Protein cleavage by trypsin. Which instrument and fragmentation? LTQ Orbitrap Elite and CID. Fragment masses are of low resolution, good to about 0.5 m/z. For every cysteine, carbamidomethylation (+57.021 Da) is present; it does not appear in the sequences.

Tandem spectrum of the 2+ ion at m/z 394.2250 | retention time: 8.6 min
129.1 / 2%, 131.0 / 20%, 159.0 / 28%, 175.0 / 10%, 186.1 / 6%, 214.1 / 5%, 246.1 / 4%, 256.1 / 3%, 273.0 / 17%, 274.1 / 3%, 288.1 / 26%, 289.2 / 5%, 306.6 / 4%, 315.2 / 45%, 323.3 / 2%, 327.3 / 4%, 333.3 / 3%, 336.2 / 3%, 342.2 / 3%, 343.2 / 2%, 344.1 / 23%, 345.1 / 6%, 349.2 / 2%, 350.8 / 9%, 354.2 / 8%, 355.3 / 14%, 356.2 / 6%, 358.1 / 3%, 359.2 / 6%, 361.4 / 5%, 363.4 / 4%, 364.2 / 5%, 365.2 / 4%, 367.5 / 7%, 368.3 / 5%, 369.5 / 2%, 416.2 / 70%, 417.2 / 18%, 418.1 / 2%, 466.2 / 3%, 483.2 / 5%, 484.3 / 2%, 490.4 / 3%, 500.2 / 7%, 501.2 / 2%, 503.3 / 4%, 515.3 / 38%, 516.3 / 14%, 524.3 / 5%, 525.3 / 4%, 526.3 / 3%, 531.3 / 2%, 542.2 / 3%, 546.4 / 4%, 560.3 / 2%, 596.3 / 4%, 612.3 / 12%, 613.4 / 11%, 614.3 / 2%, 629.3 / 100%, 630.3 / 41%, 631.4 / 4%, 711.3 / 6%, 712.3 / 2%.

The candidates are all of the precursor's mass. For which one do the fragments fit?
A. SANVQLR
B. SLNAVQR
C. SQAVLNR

A, peptide SANVQLR.

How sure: 99%
Peak annotations: 175.0 y1, 288.1 y2, 416.2 y3, 515.3 y4, 629.3 y5, 315.2 y5++, 350.8 y6++, 159.0 b2, 273.0 b3, 500.2 b5, 612.3 y5-NH3, 256.1 b3-NH3, 354.2 b4-H2O, 483.2 b5-NH3, 596.3 b6-NH3, 131.0 a2, 344.1 a4, 417.2 y3 isotope, 501.2 b5 isotope, 516.3 y4 isotope, 630.3 y5 isotope